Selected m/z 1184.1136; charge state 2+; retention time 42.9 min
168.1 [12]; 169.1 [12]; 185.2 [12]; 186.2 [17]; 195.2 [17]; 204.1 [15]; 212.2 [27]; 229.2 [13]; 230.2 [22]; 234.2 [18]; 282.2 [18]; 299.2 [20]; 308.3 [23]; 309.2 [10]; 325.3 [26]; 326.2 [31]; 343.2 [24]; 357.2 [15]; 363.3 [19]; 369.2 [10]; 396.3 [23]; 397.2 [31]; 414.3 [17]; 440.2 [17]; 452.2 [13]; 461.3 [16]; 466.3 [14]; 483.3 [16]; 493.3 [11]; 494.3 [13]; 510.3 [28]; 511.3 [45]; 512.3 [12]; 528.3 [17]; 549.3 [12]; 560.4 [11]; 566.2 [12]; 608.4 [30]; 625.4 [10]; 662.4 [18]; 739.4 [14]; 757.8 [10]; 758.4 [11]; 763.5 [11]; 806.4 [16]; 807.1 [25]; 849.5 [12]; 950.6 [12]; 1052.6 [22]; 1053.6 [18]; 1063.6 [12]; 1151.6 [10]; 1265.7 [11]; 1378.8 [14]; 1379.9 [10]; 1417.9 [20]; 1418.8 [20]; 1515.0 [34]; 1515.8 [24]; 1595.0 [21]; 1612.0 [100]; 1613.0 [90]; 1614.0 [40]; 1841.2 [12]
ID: QTLANPMPPPASVLTSSDVNISK
Certainty: 0.99
Also possible: nothing close
Error: -1.1 ppm
Backbone bonds with an ion: 12 of 22
From protein: LEM domain-containing protein 2 (LOC724620, A0A7M7L9C2)
Residues: 83-105
Order not shown by the fragments: Q1-T2, P9-V13, L14-T15, S16-D18, N20-I21, S22-K23
Peaks accounted for:
1612.0,y16+
1613.0,y16+ 13C
511.3,b5-NH3+
1515.0,y15+
326.2,b3-NH3+
397.2,b4-NH3+
608.4,b6-NH3+
510.3,b5-H2O+
212.2,b2-H2O+
325.3,b3-H2O+
343.2,b3+
1515.8,y15+ 13C
396.3,b4-H2O+
230.2,b2+
1595.0,y16-NH3+
1417.9,y14+ or b14+
234.2,y2+
528.3,b5+
414.3,b4+
461.3,y4+
739.4,b7-NH3+
512.3,b5-NH3+ 13C
849.5,y8+
950.6,y9+ or b9+
1063.6,y10+
560.4,y5+
625.4,b6+

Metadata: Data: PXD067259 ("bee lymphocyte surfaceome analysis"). Source species: Apis mellifera. Conditions of this sample: material: hemocytes; extract: cell-surface tryptic shaving peptides. Enzymatic digestion was performed using trypsin. MS instrument: Orbitrap Exploris 240 | fragmentation: HCD. The fragment scans are low resolution (about ±0.5 m/z).